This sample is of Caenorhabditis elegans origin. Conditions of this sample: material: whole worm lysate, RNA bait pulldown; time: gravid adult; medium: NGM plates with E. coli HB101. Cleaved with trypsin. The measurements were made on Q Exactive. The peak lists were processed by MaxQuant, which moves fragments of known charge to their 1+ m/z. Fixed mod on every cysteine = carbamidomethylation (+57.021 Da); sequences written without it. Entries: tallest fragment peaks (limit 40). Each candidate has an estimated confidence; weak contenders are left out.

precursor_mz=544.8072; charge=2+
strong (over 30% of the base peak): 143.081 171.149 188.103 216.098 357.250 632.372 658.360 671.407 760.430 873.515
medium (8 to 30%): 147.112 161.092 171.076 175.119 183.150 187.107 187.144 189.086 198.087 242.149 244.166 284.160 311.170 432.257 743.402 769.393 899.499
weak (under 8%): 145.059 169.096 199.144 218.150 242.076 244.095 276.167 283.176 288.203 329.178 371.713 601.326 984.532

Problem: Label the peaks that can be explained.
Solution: {"y(1)": 175.119, "y(2)": 276.167, "y(4)": 432.257, "y(6)": 632.372, "y(7)": 760.430, "y(8)": 873.515, "b(2)": 216.098, "b(3)": 329.178, "y(7)-NH3": 743.402, "y(7)-H2O 2+": 371.713, "b(2)-H2O": 198.087, "b(3)-H2O": 311.170, "a(2)": 188.103, "int. LQ": 242.149}

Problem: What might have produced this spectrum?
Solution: NTLQSLGVTR - 99%

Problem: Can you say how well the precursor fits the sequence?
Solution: With a calculated m/z of 544.8066, the error comes to +1.2 ppm.

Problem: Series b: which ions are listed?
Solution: b2 and b3.

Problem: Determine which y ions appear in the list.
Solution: y1, y2, y4, y6, y7 and y8.